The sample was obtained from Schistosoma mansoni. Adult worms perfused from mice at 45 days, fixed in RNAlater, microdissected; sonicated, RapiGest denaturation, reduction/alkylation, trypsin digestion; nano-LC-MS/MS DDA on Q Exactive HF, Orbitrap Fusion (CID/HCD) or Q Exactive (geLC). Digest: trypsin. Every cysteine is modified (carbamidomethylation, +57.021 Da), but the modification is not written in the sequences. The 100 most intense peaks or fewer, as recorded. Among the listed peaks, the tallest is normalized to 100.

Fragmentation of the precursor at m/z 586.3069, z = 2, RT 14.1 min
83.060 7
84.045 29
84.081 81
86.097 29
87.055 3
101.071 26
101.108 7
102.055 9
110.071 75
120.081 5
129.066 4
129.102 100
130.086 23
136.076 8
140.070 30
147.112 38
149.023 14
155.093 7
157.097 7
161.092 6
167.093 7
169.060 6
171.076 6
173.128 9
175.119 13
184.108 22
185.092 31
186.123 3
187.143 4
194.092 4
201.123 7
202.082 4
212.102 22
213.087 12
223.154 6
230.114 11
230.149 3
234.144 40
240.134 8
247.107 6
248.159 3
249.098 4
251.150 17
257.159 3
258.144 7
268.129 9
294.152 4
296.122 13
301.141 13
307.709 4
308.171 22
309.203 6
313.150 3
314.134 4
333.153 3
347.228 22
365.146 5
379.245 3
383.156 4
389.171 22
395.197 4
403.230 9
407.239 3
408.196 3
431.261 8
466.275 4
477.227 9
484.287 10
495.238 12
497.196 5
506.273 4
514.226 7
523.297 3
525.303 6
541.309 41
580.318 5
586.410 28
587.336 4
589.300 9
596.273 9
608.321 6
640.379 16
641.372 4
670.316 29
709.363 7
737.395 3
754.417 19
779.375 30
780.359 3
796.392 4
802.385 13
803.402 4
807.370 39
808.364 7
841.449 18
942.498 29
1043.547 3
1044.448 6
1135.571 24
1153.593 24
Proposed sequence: QTTSNVGHLSK, 99%
Modifications: none; Calculated mass: 1170.5993 Da; Backbone bonds with an ion: 10 of 10; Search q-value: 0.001; Neutral mass: 1170.599 Da; Residues whose order the peaks leave open: none
Peaks accounted for:
| m/z | ion |
|---|---|
| 84.05 | immonium Q-NH3 |
| 84.08 | immonium K-NH3 |
| 86.10 | immonium L/I |
| 87.06 | immonium N |
| 101.07 | a1 |
| 101.11 | immonium K |
| 110.07 | immonium H |
| 129.10 | y1-H2O |
| 130.09 | y1-NH3 |
| 147.11 | y1 |
| 212.10 | b2-H2O |
| 213.09 | b2-NH3 |
| 230.11 | b2 |
| 234.14 | y2 |
| 308.17 | int. GHL |
| 313.15 | b3-H2O |
| 314.13 | b3-NH3 |
| 347.23 | y3 |
| 407.24 | int. VGHL |
| 408.20 | int. NVGH |
| 466.28 | y4-H2O |
| 484.29 | y4 |
| 514.23 | b5-H2O |
| 523.30 | y5-H2O |
| 541.31 | y5 |
| 640.38 | y6 |
| 670.32 | b7-H2O |
| 737.40 | y7-NH3 |
| 754.42 | y7 |
| 807.37 | b8-H2O |
| 808.36 | b8-NH3 |
| 841.45 | y8 |
| 942.50 | y9 |
| 1043.55 | y10 |